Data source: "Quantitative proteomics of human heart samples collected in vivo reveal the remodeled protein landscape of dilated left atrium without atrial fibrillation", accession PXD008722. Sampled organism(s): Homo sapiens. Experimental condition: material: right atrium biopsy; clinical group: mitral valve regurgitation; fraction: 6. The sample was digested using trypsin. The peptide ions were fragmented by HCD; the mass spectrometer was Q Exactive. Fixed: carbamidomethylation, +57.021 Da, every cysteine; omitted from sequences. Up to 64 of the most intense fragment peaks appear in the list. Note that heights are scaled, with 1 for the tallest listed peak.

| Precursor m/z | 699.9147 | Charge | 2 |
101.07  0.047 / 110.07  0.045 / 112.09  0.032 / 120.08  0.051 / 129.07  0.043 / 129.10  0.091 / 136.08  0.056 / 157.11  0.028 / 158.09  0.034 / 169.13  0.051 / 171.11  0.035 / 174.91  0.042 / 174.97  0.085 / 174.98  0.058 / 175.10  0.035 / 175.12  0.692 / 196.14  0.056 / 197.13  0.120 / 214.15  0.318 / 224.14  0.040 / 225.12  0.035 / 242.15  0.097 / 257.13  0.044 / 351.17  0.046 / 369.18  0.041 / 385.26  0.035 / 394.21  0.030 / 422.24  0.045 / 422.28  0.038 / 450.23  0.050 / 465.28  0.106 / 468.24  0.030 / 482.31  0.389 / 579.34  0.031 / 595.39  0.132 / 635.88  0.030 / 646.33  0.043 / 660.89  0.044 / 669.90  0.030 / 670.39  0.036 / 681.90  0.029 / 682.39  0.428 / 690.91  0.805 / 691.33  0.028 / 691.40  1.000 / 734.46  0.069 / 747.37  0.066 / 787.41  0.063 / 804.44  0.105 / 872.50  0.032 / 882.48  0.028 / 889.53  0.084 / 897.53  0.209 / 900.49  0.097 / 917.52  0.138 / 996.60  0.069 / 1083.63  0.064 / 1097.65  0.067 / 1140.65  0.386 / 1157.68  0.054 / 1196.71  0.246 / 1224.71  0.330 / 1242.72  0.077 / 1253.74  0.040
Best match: QIGSVYRLPPLR, confident
Modifications: none | Precursor mass error: +0.4 ppm | Intensity explained: 77% | From protein: Histidine-rich glycoprotein (HRG, P04196) | Protein positions: 454-465 | Order not fixed by the main ion series: G3-R7, P10-L11
Ions assigned: 175.12 is y1, 385.26 is y3, 482.31 is y4, 595.39 is y5, 1157.68 is y10, 579.34 is y10²⁺, 635.88 is y11²⁺, 242.15 is b2, 804.44 is b7, 917.52 is b8, 1224.71 is b11, 157.11 is y1-H2O, 158.09 is y1-NH3, 465.28 is y4-NH3, 734.46 is y6-NH3, 897.53 is y7-NH3, 996.60 is y8-NH3, 1083.63 is y9-NH3, 1140.65 is y10-NH3, 1253.74 is y11-NH3, 224.14 is b2-H2O, 225.12 is b2-NH3, 369.18 is b4-NH3, 468.24 is b5-NH3, 787.41 is b7-NH3, 394.21 is b7-NH3²⁺, 900.49 is b8-NH3, 101.07 is a1, 214.15 is a2, 889.53 is a8, 1196.71 is a11, 690.91 is p-H2O²⁺, 691.40 is p-NH3²⁺, 171.11 is IG internal, 112.09 is immonium R-NH3, 136.08 is immonium Y